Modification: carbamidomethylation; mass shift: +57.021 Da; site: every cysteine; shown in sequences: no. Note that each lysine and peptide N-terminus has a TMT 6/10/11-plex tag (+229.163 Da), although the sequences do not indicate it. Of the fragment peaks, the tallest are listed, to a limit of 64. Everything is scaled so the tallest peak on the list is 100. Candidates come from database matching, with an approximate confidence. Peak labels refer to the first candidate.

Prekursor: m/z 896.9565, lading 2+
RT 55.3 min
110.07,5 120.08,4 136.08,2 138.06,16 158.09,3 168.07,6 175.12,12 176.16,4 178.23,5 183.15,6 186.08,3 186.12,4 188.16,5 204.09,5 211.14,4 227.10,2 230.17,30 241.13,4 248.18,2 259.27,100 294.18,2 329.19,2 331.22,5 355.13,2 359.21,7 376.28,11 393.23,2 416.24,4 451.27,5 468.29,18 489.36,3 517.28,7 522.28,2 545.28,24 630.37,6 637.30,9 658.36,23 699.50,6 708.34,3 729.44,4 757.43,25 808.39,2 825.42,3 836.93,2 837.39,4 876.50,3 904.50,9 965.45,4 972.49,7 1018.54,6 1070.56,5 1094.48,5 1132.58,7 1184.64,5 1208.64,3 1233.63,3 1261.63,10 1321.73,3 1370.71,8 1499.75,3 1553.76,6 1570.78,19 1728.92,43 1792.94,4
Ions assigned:
120.08	Imm-F
158.09	y1-NH3
175.12	y1
230.17	cleaved tag
331.22	a1
359.21	b1
416.24	b2
468.29	y4-CH4SO
517.28	a3
545.28	b3
630.37	a4
658.36	b4
729.44	a5
757.43	b5
825.42	y7-CH4SO
876.50	a6
904.50	b6
972.49	y8-CH4SO
1018.54	b7
1132.58	b8
1184.64	y10-CH4SO
1233.63	a9
1261.63	b9
1370.71	y12-CH4SO
Possible peptides: {"EGELVFNNEPIM[Oxidation]R": "99%"}
Modified residues: oxidation on M12
Calculated monoisotopic mass: 1791.9028 Da
Error: -2.4 ppm
Matched intensity: 42%
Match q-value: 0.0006
Protein: Nicotinate phosphoribosyltransferase (pncB, O32090)
Location: 105-117
Species: Bacillus subtilis
Precursor neutral mass: 1791.898 Da
Residues the ladder does not order: P10-M12

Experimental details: The sample was sourced from Bacillus subtilis PY79. Sample conditions: strain: PY79; material: mature spores; extract: high pH reversed-phase peptide fraction; fraction: 1. Proteolytic enzyme: trypsin. Analysis was carried out on Orbitrap Fusion.